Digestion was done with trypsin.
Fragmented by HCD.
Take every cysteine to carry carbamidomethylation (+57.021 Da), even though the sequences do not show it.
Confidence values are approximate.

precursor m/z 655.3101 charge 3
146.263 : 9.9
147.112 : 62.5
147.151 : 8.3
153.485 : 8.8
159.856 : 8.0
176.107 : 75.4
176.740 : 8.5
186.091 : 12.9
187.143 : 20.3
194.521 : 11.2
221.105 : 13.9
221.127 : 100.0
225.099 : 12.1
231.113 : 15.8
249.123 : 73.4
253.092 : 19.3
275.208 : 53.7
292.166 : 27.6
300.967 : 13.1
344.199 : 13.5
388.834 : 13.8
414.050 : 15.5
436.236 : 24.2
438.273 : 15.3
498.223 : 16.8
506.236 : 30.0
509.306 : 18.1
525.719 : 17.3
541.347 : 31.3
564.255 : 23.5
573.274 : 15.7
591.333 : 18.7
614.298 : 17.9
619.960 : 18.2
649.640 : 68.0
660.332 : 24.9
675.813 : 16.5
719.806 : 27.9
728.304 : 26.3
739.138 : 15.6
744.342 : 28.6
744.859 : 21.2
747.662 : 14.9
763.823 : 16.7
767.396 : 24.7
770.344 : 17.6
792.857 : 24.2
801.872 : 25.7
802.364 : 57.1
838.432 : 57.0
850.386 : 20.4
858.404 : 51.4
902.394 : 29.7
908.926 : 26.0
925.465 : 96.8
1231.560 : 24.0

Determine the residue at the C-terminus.
That is lysine (K).

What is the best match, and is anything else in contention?
FTIDHSSNHSAEEAYKK
P(correct): 99%
Competing matches: none close

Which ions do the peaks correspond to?
- 221.127: a2
- 925.465: y8
- 249.123: b2
- 649.640: precursor-NH3+++
- 147.112: y1
- 838.432: y7
- 275.208: y2
- 858.404: y15++
- 902.394: b8
- 744.342: y13++
- 719.806: b13-NH3++
- 292.166: int(YK)
- 728.304: b13++
- 908.926: y16++
- 801.872: y14++
- 767.396: y6
- 792.857: y14-H2O++
- 253.092: int(DH)
- 509.306: y4
- 614.298: b5
- 770.344: b7-H2O
- 763.823: b14++
- 675.813: y12++
- 231.113: b2-H2O
- 438.273: y3
- 344.199: b3-H2O
- 225.099: int(HS)

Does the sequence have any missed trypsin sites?
1 altogether: after K16.